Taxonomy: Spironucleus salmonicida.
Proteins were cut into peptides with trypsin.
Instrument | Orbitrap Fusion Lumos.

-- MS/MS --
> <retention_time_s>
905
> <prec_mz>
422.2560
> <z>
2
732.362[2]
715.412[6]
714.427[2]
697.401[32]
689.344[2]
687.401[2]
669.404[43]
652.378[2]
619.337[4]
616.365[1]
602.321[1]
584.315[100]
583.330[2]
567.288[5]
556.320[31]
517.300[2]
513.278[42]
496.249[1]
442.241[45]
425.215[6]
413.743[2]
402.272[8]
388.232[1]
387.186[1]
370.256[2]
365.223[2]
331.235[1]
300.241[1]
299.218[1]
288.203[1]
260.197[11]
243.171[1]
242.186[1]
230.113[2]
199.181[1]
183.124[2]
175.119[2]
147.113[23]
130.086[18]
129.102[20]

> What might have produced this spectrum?
#1 RAVDAALK, high, 99%

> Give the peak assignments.
y1-H2O (129.10); y1-NH3 (130.09); y1 (147.11); y2-H2O (242.19); y2-NH3 (243.17); y2 (260.20); a3 (299.22); y3 (331.24); y4 (402.27); precursor-NH3++ (413.74); b4-NH3 (425.22); b4 (442.24); b5-NH3 (496.25); b5 (513.28); y5 (517.30); a6 (556.32); b6-NH3 (567.29); b6 (584.32); y6 (616.37); a7 (669.40); y7 (687.40); b7 (697.40)

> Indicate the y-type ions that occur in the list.
y1, y2, y3, y4, y5, y6 and y7.

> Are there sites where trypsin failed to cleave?
1 (after R1).

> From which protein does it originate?
Intraflagellar transport protein 172 (SS50377_13884, V6LNU0), residues 978 to 985.

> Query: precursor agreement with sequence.
Since the calculated m/z is 422.2560, the error works out to +0.1 ppm.